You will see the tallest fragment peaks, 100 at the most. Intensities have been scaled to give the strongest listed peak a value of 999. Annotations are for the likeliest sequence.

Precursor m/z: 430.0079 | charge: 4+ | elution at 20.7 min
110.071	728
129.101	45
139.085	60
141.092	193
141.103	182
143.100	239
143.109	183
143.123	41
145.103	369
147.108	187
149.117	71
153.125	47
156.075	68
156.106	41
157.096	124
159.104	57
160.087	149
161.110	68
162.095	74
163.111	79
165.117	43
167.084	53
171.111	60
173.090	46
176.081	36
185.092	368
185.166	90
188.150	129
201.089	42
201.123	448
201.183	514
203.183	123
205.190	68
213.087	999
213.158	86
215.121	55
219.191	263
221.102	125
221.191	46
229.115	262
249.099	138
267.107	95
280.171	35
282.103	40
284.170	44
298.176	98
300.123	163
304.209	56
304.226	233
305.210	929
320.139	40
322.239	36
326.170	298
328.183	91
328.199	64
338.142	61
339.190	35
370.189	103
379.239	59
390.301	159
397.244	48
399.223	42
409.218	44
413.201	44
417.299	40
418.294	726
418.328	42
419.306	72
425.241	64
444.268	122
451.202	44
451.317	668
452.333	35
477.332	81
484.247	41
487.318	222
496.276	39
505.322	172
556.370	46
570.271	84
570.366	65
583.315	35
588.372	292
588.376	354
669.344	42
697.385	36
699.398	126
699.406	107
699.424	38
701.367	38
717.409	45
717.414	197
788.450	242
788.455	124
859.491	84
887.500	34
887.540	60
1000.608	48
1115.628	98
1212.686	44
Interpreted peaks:
110.071	imm H
305.210	whole tag
326.170	int PDI
338.142	int AEH
390.301	a1
399.223	int DIVA
413.201	int SPDI
418.294	b1
425.241	int PDIV
444.268	y5 2+
451.317	y1
477.332	a2
487.318	b2-H2O
496.276	int PDIVA
505.322	b2
570.366	y2-H2O
588.376	y2
699.398	b4-H2O
699.406	y3-H2O
717.409	b4
717.414	y3
788.455	y4
887.540	y5
1000.608	b7
1115.628	y7
1212.686	y8
Proposed peptide: [iTRAQ8plex]-LSPDIVAEHK[iTRAQ8plex]
Conf.: high, 99%
Elemental formula: C63[13C]14H129N19[15N]2O22
Theoretical neutral mass: 1716.0031 Da
Precursor mass error: -0.4 ppm
Bond coverage: 9 of 9
Observed mass: 1716.002 Da

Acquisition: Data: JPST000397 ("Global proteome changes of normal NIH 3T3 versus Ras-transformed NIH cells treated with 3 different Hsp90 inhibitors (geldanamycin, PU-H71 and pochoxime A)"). Organism(s): Mus musculus. Sample conditions: material: cultured fibroblast cells; time: 24 h treatment; medium: DMEM with 10% fetal bovine serum; mixed in run: normal NIH-3T3 and Ras-transformed NIH-3T3 cells treated with vehicle (DMSO), geldanamycin, PU-H71 or pochoxime A. Proteins were proteolysed with trypsin. MS instrument: TripleTOF 5600.